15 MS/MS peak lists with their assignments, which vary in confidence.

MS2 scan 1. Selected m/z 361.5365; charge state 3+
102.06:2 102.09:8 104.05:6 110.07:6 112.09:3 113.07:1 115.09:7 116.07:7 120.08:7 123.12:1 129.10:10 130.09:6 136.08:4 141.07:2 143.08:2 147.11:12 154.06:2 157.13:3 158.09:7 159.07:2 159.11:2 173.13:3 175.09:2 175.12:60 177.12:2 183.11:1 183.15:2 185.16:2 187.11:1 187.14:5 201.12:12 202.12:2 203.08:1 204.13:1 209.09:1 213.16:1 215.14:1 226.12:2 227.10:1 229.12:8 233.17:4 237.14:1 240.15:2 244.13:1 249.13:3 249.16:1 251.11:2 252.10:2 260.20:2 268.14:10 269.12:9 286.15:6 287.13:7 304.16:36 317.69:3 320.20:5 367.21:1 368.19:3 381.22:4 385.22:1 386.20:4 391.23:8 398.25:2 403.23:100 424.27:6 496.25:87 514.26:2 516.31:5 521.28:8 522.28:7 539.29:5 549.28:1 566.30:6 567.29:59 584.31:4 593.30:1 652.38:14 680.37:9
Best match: (-17.03)-QRDLLIGER (unlikely, 15%) / (-17.03)-QRDLLIEGR (unlikely, 10%)
Peak identities for the leading candidate: y1 at 175.12, y2 at 304.16, b2 at 268.14, b4 at 496.25, y1-17 at 158.09, y2-18 at 286.15, y2-17 at 287.13, y4-17^2 at 229.12, b2-17 at 251.11, b7-18^2 at 381.22, a2 at 240.15, RDL internal at 385.22, immonium E at 102.06, immonium R-17 at 112.09

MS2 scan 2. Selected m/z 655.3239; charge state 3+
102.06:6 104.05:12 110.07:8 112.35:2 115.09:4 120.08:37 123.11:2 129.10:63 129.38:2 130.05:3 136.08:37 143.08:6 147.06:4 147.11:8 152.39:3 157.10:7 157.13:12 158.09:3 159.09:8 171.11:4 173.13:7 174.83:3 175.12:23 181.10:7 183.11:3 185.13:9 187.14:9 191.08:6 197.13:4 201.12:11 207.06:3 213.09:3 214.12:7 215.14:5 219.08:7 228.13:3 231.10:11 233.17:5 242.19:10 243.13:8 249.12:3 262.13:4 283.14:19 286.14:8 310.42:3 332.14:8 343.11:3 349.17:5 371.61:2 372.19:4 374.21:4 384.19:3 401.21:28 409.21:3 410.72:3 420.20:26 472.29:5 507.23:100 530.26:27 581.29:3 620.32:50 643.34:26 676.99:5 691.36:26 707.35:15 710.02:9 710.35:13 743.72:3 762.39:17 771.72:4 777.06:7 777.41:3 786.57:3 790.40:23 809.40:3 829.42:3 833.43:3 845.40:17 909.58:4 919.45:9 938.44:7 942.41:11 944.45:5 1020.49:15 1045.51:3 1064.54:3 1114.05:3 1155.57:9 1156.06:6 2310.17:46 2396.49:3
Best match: MGWKQDVVTEFLEPER (confident, 99%)
Modified residues: none
Error: -0.5 ppm
Bond coverage: 8 of 15
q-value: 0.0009
Peak identities: y1 at 175.12, y3 at 401.21, y4 at 530.26, y5 at 643.34, y6 at 790.40, y7 at 919.45, y8 at 1020.49, b7 at 845.40, b9 at 1045.51, y1-17 at 158.09, immonium E at 102.06, immonium M at 104.05, immonium F at 120.08, immonium W at 159.09

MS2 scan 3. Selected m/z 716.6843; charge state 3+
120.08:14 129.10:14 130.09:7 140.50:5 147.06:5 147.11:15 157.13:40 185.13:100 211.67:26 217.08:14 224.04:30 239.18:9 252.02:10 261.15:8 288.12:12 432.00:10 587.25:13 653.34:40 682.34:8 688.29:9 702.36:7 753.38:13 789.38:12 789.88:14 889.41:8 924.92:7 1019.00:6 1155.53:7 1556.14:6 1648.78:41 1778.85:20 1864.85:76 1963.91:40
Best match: IAVSEAC[+71.0371]TNAVQHAYKEDK (probable, 90%)
Peak identities: y1 at 147.11, y5 at 682.34, y6 at 753.38, y12^2 at 702.36, y13^2 at 789.38, y14 at 1648.78, y15^2 at 889.41, y16 at 1864.85, y17 at 1963.91, b2 at 185.13, y1-18 at 129.10, y1-17 at 130.09, a2 at 157.13, SE internal at 217.08, SEA internal at 288.12, y13^2 isotope at 789.88

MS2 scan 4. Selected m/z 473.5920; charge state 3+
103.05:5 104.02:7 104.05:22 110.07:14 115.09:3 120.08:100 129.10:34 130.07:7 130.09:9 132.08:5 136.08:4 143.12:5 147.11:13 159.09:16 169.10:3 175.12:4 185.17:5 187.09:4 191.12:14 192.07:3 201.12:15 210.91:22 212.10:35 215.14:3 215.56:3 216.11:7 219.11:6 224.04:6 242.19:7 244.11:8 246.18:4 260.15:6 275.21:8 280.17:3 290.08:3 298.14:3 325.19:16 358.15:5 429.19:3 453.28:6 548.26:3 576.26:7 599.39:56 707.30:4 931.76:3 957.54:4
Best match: FAGWNMIPNIKK (confident, 99%)
Modified residues: none
Error: +0.1 ppm
Bond coverage: 6 of 11
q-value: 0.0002
Peak identities: y1 at 147.11, y2 at 275.21, y5 at 599.39, b2 at 219.11, b5 at 576.26, b6 at 707.30, y1-18 at 129.10, y1-17 at 130.09, a2 at 191.12, a5 at 548.26, PN internal at 212.10, GW-28 internal at 216.11, IK internal at 242.19, GW internal at 244.11, IPN internal at 325.19, GWN internal at 358.15, AGWN internal at 429.19, PNIK internal at 453.28, immonium M at 104.05, immonium F at 120.08, immonium W at 159.09

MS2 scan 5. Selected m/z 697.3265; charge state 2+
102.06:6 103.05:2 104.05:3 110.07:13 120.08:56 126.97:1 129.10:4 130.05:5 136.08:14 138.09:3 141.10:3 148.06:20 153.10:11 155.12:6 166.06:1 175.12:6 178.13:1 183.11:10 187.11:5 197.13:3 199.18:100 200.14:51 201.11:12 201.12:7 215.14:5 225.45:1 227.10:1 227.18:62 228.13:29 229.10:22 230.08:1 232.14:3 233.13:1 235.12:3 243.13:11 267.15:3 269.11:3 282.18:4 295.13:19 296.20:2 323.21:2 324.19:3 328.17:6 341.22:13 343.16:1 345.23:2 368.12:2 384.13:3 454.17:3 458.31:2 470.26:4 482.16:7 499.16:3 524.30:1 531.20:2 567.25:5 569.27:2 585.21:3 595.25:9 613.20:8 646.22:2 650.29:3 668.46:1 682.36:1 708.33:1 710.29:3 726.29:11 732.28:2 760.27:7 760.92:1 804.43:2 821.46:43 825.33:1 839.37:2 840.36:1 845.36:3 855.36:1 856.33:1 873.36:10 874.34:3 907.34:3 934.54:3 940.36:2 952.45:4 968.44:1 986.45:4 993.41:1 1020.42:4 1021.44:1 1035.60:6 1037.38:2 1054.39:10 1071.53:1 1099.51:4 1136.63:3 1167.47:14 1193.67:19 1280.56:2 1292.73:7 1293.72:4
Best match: ILINDDHMFFE (confident, 99%)
Modified residues: none
Error: +0.0 ppm
Bond coverage: 9 of 10
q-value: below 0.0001
Peak identities: y1 at 148.06, y2 at 295.13, y5 at 710.29, y6 at 825.33, y7 at 940.36, y8 at 1054.39, y9 at 1167.47, y10 at 1280.56, b2 at 227.18, b8 at 952.45, b9 at 1099.51, y1-18 at 130.05, y8-17 at 1037.38, a2 at 199.18, a9 at 1071.53, IN-28 internal at 200.14, IN internal at 228.13, HM internal at 269.11, LIN internal at 341.22, IND internal at 343.16, DDH internal at 368.12, DHM internal at 384.13, NDDH internal at 482.16, DDHM internal at 499.16, DHMF internal at 531.20, immonium E at 102.06, immonium M at 104.05, immonium H at 110.07, immonium F at 120.08

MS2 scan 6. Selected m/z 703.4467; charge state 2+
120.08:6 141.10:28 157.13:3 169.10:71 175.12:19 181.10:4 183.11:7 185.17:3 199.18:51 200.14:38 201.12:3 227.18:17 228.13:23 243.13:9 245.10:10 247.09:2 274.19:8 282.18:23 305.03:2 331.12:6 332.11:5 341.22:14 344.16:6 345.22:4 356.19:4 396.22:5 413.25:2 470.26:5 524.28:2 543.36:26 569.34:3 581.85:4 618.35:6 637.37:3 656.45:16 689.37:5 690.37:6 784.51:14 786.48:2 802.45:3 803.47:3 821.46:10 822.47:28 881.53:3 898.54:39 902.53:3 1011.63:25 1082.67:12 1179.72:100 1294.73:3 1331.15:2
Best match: IIPAINQLGLVVR (confident, 99%)
Modified residues: none
Error: -2.0 ppm
Bond coverage: 9 of 12
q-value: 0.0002
Peak identities: y1 at 175.12, y2 at 274.19, y5 at 543.36, y6 at 656.45, y7 at 784.51, y8 at 898.54, y9 at 1011.63, y10 at 1082.67, y11 at 1179.72, b2 at 227.18, y11-17^2 at 581.85, a2 at 199.18, PA-28 internal at 141.10, PA internal at 169.10, IN-28 internal at 200.14, IN internal at 228.13, IPA internal at 282.18, INQ internal at 356.19, PAIN internal at 396.22, PAINQ internal at 524.28, PAINQL internal at 637.37

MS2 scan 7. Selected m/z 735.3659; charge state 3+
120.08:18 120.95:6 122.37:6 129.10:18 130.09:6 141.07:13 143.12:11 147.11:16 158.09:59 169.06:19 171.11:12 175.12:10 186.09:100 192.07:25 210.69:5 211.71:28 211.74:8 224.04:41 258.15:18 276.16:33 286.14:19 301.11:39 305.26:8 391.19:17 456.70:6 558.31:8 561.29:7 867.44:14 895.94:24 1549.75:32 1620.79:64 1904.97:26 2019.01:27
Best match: NADLGLAFDGDGDRLIAVDEK (possible, 50%) / NADIGLAFDGDGDRLIAVDEK (possible, 50%)
Peak identities for the leading candidate: y1 at 147.11, y2 at 276.16, y3 at 391.19, y5 at 561.29, y10^2 at 558.31, y14 at 1549.75, y15 at 1620.79, y16^2 at 867.44, y17^2 at 895.94, y19 at 2019.01, b2 at 186.09, b3 at 301.11, y1-18 at 129.10, y1-17 at 130.09, y2-18 at 258.15, b2-17 at 169.06, a2 at 158.09, LG-28 internal at 143.12, LG internal at 171.11, DLG internal at 286.14, immonium F at 120.08

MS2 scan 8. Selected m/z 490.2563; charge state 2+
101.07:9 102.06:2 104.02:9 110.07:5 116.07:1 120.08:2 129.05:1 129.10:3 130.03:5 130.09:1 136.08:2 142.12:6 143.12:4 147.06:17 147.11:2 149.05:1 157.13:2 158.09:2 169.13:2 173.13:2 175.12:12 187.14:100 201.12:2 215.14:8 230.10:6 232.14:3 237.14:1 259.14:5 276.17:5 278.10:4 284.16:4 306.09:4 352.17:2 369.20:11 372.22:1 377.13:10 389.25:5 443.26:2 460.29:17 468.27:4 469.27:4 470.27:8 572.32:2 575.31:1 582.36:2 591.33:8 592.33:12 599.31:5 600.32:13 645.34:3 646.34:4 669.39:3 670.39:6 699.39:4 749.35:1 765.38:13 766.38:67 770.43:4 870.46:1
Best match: TIC[+71.0371]MAITR (probable, 90%)
Peak identities: y1 at 175.12, y2 at 276.17, y3 at 389.25, y4 at 460.29, y5 at 591.33, y6 at 765.38, b2 at 215.14, y1-17 at 158.09, y2-17 at 259.14, y3-17 at 372.22, y4-17 at 443.26, a2 at 187.14, C[+71.0371]M-28 internal at 278.10, C[+71.0371]M internal at 306.09, C[+71.0371]MA internal at 377.13

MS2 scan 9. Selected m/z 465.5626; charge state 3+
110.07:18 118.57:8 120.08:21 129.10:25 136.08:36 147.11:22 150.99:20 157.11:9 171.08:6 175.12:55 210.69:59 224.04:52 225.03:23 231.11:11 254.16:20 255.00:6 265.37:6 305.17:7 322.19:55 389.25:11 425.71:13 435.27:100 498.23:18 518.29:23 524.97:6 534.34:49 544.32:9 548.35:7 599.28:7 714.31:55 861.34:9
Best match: RPEDTDM(+15.99)VIFR (confident, 99%)
Modified residues: oxidation on M7
Error: -0.0 ppm
Bond coverage: 8 of 10
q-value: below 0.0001
Peak identities: y1 at 175.12, y2 at 322.19, y3 at 435.27, y4 at 534.34, b2 at 254.16, b4 at 498.23, b5 at 599.28, b6 at 714.31, b7 at 861.34, y1-18 at 157.11, y2-17 at 305.17, immonium F at 120.08

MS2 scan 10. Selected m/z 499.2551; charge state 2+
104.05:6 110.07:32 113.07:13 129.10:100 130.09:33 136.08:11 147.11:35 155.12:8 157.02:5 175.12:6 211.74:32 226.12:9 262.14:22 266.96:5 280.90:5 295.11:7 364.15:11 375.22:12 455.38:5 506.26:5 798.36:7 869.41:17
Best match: KAEYMLDK (confident, 99%)
Modified residues: none
Error: +0.6 ppm
Bond coverage: 6 of 7
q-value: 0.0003
Peak identities: y1 at 147.11, y2 at 262.14, y3 at 375.22, y4 at 506.26, y6 at 798.36, y7 at 869.41, y1-18 at 129.10, y1-17 at 130.09, AEY internal at 364.15, immonium M at 104.05, immonium Y at 136.08

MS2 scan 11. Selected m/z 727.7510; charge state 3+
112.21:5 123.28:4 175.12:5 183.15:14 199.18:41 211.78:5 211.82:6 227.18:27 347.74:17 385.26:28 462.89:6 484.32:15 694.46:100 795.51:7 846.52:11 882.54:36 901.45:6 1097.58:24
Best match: LLEDSLTEITALSTPIVPIR (probable, 90%)
Modified residues: none
Error: +0.4 ppm
Bond coverage: 8 of 19
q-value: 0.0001
Peak identities: y1 at 175.12, y3 at 385.26, y4 at 484.32, y6 at 694.46, y6^2 at 347.74, y7 at 795.51, y8 at 882.54, b2 at 227.18, b8 at 901.45, b10-18 at 1097.58, a2 at 199.18

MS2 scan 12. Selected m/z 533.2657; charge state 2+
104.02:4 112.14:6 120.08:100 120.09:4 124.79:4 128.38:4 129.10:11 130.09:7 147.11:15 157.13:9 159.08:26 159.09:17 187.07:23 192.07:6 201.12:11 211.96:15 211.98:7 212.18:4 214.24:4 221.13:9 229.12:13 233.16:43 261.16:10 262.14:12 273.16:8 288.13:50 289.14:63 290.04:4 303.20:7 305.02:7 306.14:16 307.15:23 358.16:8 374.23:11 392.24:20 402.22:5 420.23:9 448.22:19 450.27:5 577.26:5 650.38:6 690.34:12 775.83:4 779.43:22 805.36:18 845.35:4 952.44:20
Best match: IFDLEWDK (confident, 99%)
Modified residues: none
Error: -1.0 ppm
Bond coverage: 7 of 7
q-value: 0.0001
Peak identities: y1 at 147.11, y2 at 262.14, y3 at 448.22, y4 at 577.26, y4^2 at 289.14, y5 at 690.34, y6 at 805.36, y7 at 952.44, b2 at 261.16, y1-18 at 129.10, y1-17 at 130.09, a2 at 233.16, DL-28 internal at 201.12, DL internal at 229.12, DLE internal at 358.16, immonium F at 120.08, immonium W at 159.09

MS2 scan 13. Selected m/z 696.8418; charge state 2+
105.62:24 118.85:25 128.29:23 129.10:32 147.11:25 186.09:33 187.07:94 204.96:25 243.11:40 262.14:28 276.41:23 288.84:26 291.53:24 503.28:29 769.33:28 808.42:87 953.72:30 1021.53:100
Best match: ADGQGGVAAYQIDK (probable, 90%)
Modified residues: none
Error: +0.7 ppm
Bond coverage: 6 of 13
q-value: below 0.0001
Peak identities: y1 at 147.11, y2 at 262.14, y4 at 503.28, y7 at 808.42, y10 at 1021.53, b2 at 187.07, y1-18 at 129.10, GQ internal at 186.09, GQG internal at 243.11

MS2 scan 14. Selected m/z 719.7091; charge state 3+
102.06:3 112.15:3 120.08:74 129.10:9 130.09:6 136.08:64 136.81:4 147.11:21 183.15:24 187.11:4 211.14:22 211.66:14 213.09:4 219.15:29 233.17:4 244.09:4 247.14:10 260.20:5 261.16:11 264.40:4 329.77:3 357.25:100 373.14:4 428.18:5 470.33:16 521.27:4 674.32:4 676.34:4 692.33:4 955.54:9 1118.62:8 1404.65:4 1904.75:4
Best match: FVTDQTISFYENEIIPLK (probable, 90%)
Modified residues: none
Error: +0.6 ppm
Bond coverage: 8 of 17
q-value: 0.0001
Peak identities: y1 at 147.11, y2 at 260.20, y3 at 357.25, y4 at 470.33, y8 at 955.54, y9 at 1118.62, b2 at 247.14, b6 at 692.33, y1-18 at 129.10, y1-17 at 130.09, b6-18 at 674.32, a2 at 219.15, IP-28 internal at 183.15, IP internal at 211.14, DQ internal at 244.09, ENE internal at 373.14, immonium E at 102.06, immonium F at 120.08, immonium Y at 136.08

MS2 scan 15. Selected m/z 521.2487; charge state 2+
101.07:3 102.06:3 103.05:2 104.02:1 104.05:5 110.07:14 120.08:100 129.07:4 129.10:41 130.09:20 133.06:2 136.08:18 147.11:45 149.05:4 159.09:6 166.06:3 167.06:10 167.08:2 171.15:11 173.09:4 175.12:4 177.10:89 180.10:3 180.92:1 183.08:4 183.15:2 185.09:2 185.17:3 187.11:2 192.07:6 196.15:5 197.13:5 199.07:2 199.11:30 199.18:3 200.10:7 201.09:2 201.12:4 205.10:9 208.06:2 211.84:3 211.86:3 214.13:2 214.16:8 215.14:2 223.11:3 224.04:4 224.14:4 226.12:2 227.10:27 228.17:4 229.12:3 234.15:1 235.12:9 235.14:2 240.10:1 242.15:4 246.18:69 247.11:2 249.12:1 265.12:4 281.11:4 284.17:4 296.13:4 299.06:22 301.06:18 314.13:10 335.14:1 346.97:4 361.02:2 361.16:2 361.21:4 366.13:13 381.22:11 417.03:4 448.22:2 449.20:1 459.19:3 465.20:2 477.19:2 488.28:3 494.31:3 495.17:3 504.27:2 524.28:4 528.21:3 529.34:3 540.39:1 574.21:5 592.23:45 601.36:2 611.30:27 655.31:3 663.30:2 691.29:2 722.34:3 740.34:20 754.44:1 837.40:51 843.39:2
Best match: GFPESYDVK (confident, 99%)
Modified residues: none
Error: +1.3 ppm
Bond coverage: 7 of 8
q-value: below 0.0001
Peak identities: y1 at 147.11, y2 at 246.18, y3 at 361.21, y4 at 524.28, y5 at 611.30, y6 at 740.34, y7 at 837.40, b2 at 205.10, y1-18 at 129.10, y1-17 at 130.09, y2-18 at 228.17, y6-18 at 722.34, a2 at 177.10, PE-28 internal at 199.11, PE internal at 227.10, PES-18 internal at 296.13, PES internal at 314.13, SYD internal at 366.13, ESYD internal at 495.17, PESYD internal at 592.23, PESYDV internal at 691.29, immonium E at 102.06, immonium F at 120.08, immonium Y at 136.08

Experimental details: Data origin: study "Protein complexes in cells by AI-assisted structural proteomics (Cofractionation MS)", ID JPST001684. The biological material was derived from Bacillus subtilis subsp. subtilis str. 168. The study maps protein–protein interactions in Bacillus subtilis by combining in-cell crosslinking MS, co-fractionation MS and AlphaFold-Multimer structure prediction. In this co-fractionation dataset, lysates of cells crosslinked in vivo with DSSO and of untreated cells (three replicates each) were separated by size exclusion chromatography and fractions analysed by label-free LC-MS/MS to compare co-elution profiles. Proteins were proteolysed with trypsin. The mass spectrometer was Q Exactive.